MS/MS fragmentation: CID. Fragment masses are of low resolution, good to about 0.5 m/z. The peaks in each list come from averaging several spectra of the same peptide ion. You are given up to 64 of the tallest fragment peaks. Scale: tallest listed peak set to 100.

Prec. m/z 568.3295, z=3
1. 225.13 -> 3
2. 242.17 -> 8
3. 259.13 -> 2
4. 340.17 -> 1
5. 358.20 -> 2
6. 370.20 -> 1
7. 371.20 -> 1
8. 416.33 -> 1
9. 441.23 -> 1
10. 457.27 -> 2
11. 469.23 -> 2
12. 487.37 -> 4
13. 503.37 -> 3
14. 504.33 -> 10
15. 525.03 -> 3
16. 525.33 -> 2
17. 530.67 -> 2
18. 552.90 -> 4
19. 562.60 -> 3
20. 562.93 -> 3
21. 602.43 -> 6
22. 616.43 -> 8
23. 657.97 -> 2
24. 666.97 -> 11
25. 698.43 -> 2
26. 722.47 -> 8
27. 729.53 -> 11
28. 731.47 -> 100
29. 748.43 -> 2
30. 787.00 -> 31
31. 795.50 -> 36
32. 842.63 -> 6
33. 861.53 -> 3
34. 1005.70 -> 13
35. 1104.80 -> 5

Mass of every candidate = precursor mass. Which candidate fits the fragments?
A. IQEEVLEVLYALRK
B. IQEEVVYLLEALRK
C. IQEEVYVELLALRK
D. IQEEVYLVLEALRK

Result: B, IQEEVVYLLEALRK.

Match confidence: very high, 99%
Peak assignments:
| m/z | ion |
|---|---|
| 731.47 | y12++ |
| 795.50 | y13++ |
| 1005.70 | y8 |
| 729.53 | y6 |
| 666.97 | y11++ |
| 242.17 | b2 |
| 616.43 | y5 |
| 722.47 | y12-H2O++ |
| 842.63 | y7 |
| 602.43 | y10++ |
| 1104.80 | y9 |
| 552.90 | y9++ |
| 487.37 | y4 |
| 861.53 | b7 |
| 562.60 | p-H2O+++ |
| 225.13 | b2-NH3 |
| 503.37 | y8++ |
| 698.43 | b6 |
| 416.33 | y3 |